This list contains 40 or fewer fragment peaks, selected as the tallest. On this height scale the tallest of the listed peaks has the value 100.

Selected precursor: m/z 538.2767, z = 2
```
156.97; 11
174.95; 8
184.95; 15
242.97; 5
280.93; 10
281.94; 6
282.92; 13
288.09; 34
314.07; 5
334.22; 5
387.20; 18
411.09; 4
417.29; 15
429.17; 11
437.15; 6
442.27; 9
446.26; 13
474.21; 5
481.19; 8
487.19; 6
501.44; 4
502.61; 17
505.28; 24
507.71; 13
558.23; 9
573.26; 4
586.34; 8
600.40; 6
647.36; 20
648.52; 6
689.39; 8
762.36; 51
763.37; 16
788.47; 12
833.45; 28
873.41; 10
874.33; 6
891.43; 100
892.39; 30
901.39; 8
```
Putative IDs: {"ALEDEMVLR": 0.99}
Modified residues: none | Elemental formula: C45H78N12O16S | Monoisotopic mass: 1074.5379 Da | Precursor mass error: +0.8 ppm | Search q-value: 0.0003 | Residues whose order the peaks leave open: A1-L2
Fragment ions:
  156.97 a2 or y1-H2O
  174.95 y1
  288.09 y2
  314.07 b3
  387.20 y3
  411.09 b4-H2O
  429.17 b4
  437.15 y7-H2O(2+)
  446.26 y7(2+)
  558.23 b5
  647.36 y5
  648.52 y5 iso1
  689.39 b6
  762.36 y6
  763.37 y6 iso1
  788.47 b7
  873.41 y7-H2O or a8
  891.43 y7
  892.39 y7 iso1
  901.39 b8

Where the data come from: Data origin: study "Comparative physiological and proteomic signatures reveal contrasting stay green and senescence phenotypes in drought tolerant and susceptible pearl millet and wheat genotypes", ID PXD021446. The study covers Triticum aestivum and [Pennisetum] glaucum subsp. monodii. Sample conditions: extract: total protein, SDS-PAGE pre-fractionated, in-gel tryptic digest. Proteins were subjected to digestion with trypsin. Spectra from LTQ Orbitrap Elite, fragmentation method CID. Fragment masses are of low resolution, good to about 0.5 m/z.